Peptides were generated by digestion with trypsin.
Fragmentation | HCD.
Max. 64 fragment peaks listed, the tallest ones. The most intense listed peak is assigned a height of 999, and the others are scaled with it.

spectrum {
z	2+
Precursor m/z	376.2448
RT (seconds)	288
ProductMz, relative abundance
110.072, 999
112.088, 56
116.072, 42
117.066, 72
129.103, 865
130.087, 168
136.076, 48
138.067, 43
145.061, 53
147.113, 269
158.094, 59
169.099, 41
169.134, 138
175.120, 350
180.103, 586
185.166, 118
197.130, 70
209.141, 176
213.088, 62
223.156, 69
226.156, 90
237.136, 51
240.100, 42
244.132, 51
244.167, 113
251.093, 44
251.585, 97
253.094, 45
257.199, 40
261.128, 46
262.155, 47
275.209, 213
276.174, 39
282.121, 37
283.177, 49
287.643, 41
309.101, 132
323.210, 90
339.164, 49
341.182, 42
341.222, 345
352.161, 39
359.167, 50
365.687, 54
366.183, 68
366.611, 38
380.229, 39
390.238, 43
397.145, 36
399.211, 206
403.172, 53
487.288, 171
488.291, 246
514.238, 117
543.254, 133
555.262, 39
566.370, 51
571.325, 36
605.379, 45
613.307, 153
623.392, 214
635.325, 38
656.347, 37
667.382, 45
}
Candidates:
* KGPKPPK, 99%
Modifications: none | Molecular formula: C35H62N10O8 | Monoisotopic mass: 750.4752 Da | Share of listed intensity explained: 29% | Bonds covered: 6 of 6 | Measured neutral mass: 750.475 Da | Stretches of unproven order: none
Ion assignments: y1-18 129.103 | y1-17 130.087 | y1 147.113 | b2-17 169.099 | y2-18 226.156 | y2 244.167 | b3 283.177 | y3-18 323.210 | y3 341.222 | y5 566.370 | b6 605.379 | y6 623.392